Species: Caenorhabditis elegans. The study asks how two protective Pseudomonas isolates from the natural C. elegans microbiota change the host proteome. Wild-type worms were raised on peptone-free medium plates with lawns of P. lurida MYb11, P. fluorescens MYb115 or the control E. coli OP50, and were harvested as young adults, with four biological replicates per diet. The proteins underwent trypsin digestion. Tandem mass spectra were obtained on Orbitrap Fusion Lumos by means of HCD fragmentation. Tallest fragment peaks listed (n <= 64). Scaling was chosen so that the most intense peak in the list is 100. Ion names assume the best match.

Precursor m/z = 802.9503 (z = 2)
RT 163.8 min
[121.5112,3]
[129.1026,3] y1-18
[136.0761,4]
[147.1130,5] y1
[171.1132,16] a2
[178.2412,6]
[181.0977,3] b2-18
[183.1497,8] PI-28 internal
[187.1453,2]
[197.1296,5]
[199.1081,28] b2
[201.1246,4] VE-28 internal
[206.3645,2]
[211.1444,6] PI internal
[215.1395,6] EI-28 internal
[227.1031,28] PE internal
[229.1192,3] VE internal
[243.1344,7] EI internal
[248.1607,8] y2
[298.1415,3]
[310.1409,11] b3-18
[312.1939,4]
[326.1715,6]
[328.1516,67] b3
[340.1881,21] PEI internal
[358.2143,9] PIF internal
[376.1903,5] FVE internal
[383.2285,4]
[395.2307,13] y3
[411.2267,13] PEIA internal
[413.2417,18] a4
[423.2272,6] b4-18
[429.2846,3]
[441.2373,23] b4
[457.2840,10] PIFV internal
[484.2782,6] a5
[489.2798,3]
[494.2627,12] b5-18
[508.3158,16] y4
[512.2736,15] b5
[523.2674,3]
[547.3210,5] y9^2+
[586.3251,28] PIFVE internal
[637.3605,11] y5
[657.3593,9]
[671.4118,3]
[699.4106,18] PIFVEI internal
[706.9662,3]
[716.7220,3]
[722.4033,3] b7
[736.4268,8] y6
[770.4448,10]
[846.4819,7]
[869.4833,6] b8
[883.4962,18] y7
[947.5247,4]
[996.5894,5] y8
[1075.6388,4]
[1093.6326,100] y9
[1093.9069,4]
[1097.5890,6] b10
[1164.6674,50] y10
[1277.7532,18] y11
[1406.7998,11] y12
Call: TPEIAPIFVEIFTK, high, 99%
Mods: none | Elemental formula: C78H121N15O21 | From protein: TOG domain-containing protein (gcn-1, B3CJ34) | Species: Caenorhabditis elegans | Precursor neutral mass: 1603.886 Da